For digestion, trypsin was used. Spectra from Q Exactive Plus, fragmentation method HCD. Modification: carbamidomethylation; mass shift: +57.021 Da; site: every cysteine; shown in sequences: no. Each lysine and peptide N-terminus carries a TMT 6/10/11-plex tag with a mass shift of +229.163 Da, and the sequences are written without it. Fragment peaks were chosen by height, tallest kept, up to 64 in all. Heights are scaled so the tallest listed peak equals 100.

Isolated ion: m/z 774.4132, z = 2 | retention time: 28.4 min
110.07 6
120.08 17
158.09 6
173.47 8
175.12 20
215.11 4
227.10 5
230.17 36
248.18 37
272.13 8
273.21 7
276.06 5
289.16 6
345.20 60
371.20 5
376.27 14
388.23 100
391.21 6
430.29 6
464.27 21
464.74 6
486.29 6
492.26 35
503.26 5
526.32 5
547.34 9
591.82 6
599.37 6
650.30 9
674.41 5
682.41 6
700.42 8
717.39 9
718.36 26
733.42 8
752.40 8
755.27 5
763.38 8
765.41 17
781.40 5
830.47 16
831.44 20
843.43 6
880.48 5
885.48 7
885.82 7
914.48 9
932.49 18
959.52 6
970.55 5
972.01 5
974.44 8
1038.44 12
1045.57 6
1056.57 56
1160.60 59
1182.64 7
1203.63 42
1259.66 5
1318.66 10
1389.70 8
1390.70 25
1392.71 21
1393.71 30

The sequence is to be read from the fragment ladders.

At charge 2+, a precursor m/z of 774.4132 gives a neutral mass of 1546.812 Da.

y series read C-terminus first; origin at water plus a proton (19.018):
y1 175.12: +156.10 = R
y? 289.16: +114.04 = tentatively N, or G + G
y? 388.23: +99.07 = V
y? 503.26: +115.03 = D
y? 717.39: +214.13 = maybe L/I + T; order not shown
y? 830.47: +113.08 = L/I
y? 959.52: +129.05 = E
y? 1056.57: +97.05 = P
y? 1203.63: +147.06 = F
Subtracting the last y ion from MH+: 344.19 = D with the terminal +229.16

b series read N-terminus first; origin at a proton (1.007):
b1 345.20: +344.19 = D with the terminal +229.16
b2 492.26: +147.06 = F
b4 718.36: +226.10 = maybe E + P; order not shown
b5 831.44: +113.08 = L/I
b6 932.49: +101.05 = T
b7 1045.57: +113.08 = L/I
b8 1160.60: +115.03 = D
b9 1259.66: +99.06 = V
Delta mass, final b ion to full peptide (MH+ minus water): 270.15 = maybe N + R; order not shown

So far the sequence reads DFPELTLDV[114.04 Da]R, with masses in place of the unread parts. I and L are not distinguished.

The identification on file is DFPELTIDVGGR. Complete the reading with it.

114.04 = GG (calculated 114.043)
Its calculated mass is 1546.819 Da, and the precursor gives 1546.812.

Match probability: 99%
Assigned peaks: imm F (120.08); y1-NH3 (158.09); y1 (175.12); y2-NH3 (215.11); internal PE (227.10); tag ion (230.17); y3-NH3 (272.13); y3 (289.16); b1 (345.20); y4-NH3 (371.20); y4 (388.23); a2 (464.27); b2 (492.26); y5 (503.26); y7 (717.39); b4 (718.36); precursor-H2O++ (765.41); y8 (830.47); b5 (831.44); b6-H2O (914.48); b6 (932.49); y9 (959.52); b7 (1045.57); y10 (1056.57); b8 (1160.60); y11 (1203.63); b9 (1259.66)